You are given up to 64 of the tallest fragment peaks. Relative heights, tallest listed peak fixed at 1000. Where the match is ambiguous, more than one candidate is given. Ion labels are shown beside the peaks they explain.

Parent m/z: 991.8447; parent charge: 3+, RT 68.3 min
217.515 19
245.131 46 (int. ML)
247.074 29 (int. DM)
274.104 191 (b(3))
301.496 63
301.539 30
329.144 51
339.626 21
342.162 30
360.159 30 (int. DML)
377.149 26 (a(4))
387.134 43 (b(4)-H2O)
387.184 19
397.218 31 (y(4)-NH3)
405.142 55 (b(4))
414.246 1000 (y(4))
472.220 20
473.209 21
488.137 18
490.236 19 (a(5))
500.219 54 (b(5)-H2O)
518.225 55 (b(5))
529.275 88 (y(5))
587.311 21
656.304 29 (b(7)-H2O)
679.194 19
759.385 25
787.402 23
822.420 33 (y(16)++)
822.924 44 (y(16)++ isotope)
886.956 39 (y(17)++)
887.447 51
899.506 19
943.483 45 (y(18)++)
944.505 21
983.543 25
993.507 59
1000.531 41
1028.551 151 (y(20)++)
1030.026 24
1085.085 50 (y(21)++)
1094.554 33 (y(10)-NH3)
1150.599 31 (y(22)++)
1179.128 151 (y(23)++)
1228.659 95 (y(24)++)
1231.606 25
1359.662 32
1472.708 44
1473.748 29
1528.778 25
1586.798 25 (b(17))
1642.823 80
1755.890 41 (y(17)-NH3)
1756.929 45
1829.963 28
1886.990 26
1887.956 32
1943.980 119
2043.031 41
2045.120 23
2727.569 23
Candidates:
1) SADMLVGMLGILEAGGAYLPLRTDDPAAR - 90%
Mods: none; Chemical formula: C129H213N35O41S2; Calculated mass: 2972.5100 Da; Bond coverage: 13 of 28; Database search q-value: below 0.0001

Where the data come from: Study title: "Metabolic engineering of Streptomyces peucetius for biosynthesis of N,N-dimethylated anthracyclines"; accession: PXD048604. Organism: Streptomyces peucetius subsp. caesius. Proteolysis was carried out with trypsin. Mass spectrometer: Q Exactive HF. Fragmentation method: HCD.